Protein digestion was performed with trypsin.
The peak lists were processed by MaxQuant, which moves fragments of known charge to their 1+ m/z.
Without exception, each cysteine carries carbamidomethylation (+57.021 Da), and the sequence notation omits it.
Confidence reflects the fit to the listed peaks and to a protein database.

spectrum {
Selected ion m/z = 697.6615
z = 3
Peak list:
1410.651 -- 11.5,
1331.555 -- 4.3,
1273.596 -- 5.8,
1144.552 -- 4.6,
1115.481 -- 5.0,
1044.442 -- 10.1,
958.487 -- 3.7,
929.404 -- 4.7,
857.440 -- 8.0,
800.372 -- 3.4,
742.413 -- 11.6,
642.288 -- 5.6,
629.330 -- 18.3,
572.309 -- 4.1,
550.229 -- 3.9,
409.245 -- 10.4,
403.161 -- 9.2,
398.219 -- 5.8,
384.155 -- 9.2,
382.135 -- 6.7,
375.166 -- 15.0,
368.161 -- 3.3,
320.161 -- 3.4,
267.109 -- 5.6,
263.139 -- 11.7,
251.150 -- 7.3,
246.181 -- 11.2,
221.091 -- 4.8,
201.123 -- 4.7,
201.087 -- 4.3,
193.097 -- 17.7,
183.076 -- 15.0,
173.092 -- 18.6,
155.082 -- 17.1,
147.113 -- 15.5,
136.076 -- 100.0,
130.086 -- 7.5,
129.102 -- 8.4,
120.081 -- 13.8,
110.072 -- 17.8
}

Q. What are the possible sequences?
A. EAGYFLHEDATDLGYYVK
Reliability: near certain

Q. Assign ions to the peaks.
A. H immonium 110.072 | F immonium 120.081 | y1-H2O 129.102 | y1-NH3 130.086 | Y immonium 136.076 | y1 147.113 | a2 173.092 | b2-H2O 183.076 | int. GY-CO 193.097 | b2 201.087 | int. GY 221.091 | y2 246.181 | int. LH 251.150 | int. YV 263.139 | int. HE 267.109 | int. GYF 368.161 | int. HED 382.135 | int. GYY 384.155 | int. FLH 398.219 | b4-H2O 403.161 | y3 409.245 | b5-H2O 550.229 | y4 572.309 | y5 629.330 | y6 742.413 | b7-H2O 800.372 | y7 857.440 | y8 958.487 | b9-H2O 1044.442 | b10-H2O 1115.481 | y10 1144.552 | y11 1273.596 | b12-H2O 1331.555 | y12 1410.651

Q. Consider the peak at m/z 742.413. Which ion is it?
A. m/z 742.413, ion y6, the last 6 residues (LGYYVK), charge 1+.